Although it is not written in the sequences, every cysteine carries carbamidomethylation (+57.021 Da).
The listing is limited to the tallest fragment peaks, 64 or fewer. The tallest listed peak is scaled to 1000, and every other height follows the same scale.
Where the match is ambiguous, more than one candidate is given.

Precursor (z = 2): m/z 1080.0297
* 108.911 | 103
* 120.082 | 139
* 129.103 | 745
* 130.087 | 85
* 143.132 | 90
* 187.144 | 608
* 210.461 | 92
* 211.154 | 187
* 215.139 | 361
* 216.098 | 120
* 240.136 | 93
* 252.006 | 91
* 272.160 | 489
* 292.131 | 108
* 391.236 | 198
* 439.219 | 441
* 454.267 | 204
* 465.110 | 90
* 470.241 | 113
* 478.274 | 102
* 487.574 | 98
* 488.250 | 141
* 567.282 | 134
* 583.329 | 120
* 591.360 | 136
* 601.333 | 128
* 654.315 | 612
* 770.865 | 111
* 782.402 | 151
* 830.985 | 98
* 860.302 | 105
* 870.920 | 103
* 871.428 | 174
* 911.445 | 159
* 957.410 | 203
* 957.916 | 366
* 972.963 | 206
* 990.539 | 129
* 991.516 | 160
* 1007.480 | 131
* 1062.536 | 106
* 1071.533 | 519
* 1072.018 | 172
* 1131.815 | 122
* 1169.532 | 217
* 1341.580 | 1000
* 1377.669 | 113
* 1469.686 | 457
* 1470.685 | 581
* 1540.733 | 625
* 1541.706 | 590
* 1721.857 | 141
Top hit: TLGFSIAKGDEEEKSQYEK (99%)
Modified residues: none
Elemental formula: C94H147N23O35
Monoisotopic mass: 2158.0430 Da
Precursor mass error: +0.9 ppm
Intensity explained: 69%
Cleavages seen: 12 of 18
Protein match: Class III stress response-related ATPase, AAA+ superfamily (clpC, Q18CA9)
Organism: Clostridioides difficile
Observed mass: 2158.045 Da
Order not fixed by the main ion series: T1-L2, S5-I6, G9-D10, Y17-K19
Peak identities: 120.08 (imm F); 129.10 (y1-H2O); 130.09 (y1-NH3); 187.14 (a2); 215.14 (b2); 216.10 (SQ internal); 272.16 (b3); 292.13 (QY internal); 439.22 (y3); 488.25 (b5-H2O); 567.28 (y4); 601.33 (b6-H2O); 654.32 (y5); 770.87 (y13^2+); 782.40 (y6); 870.92 (y15^2+); 871.43 (y15^2+ iso1); 911.45 (y7); 972.96 (y17^2+); 990.54 (b10); 1071.53 (prec-NH3^2+); 1169.53 (y9); 1341.58 (y11); 1377.67 (b13); 1469.69 (y12); 1470.69 (y12 iso1); 1540.73 (y13)

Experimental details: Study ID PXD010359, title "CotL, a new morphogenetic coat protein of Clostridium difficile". The sample was sourced from Clostridioides difficile 630. Spore protein pellets in 8 M urea/100 mM NH4HCO3, sonicated, reduced (TCEP), alkylated (iodoacetamide), digested with Lys-C then trypsin, C18 desalted; nLC-1000 coupled to Q Exactive HF, DDA. Sample details: strain: 630; material: spores; extract: total spore proteins, urea 8 M. The protease used was trypsin. Note that the data were acquired on Q Exactive HF with HCD fragmentation.